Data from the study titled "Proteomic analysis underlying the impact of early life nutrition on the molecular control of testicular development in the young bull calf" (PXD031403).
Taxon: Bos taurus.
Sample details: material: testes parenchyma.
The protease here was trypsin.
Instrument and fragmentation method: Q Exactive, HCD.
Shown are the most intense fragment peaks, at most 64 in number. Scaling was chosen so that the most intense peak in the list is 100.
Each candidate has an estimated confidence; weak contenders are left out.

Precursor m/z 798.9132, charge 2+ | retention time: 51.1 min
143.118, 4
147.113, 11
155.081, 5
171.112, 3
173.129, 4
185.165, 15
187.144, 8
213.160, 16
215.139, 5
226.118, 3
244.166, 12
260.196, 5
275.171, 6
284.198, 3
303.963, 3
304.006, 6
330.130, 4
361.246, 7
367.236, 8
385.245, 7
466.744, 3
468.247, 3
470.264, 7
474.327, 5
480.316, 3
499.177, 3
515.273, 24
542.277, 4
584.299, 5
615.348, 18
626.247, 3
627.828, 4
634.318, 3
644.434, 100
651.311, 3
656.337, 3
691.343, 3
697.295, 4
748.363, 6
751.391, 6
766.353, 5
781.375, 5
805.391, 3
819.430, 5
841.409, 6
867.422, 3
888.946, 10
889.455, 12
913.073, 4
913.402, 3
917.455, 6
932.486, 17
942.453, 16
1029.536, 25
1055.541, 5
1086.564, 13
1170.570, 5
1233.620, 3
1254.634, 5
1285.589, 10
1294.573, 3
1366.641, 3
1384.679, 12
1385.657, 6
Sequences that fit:
1) IVVDDITEQNPEPK	near certain
PTMs: none | Monoisotopic mass: 1595.8043 Da | Source protein: LAS1 like ribosome biosis factor (LAS1L, A0AAA9SQQ3) | Residues: 266-279 | Observed mass: 1595.812 Da | Order taken from the database: I1-V2, E8-Q9, P11-E12
Identified fragments: 147.113 [y1+] | 185.165 [a2+] | 213.160 [b2+] | 244.166 [y2+] | 330.130 [internal VDD] | 470.264 [y4+] | 542.277 [b5+] | 584.299 [y5+] | 841.409 [y7+] | 942.453 [y8+] | 1055.541 [y9+] | 1170.570 [y10+] | 1285.589 [y11+] | 1366.641 [y12-H2O+] | 1384.679 [y12+]